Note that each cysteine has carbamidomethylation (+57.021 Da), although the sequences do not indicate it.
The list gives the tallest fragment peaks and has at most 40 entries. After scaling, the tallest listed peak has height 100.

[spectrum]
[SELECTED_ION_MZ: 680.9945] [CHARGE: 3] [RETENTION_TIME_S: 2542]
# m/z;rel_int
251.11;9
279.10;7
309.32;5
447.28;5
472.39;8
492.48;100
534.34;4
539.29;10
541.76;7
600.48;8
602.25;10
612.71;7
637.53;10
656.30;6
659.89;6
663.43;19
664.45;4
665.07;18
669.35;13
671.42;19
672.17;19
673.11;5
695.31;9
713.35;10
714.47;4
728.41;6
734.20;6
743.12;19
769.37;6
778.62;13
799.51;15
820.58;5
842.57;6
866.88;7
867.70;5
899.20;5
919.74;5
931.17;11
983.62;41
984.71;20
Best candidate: EEVQAGVDAANSAAQQYQR[+6.0201]
Confidence in the match: 0.99
Modifications: a heavy SILAC label on R19 | Calculated monoisotopic mass: 2039.9604 Da | Neutral mass: 2039.962 Da
What each peak is:
mz,ion
309.32,y2
472.39,y3
600.48,y4
728.41,y5
799.51,y6
665.07,y12(2+)
743.12,y14(2+)
778.62,y15(2+)
842.57,y16(2+)
713.35,b7
931.17,b18(2+)
539.29,b5-H2O
695.31,b7-H2O

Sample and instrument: Species sampled: Mus musculus. Recorded for this sample: strain: TtT/GF; material: cultured cells; silac mix: vehicle (light) and TGFβ (heavy); fraction: fraction 1. The proteins had been digested by trypsin. Instrument: LTQ Orbitrap. Fragment masses are of low resolution, good to about 0.5 m/z.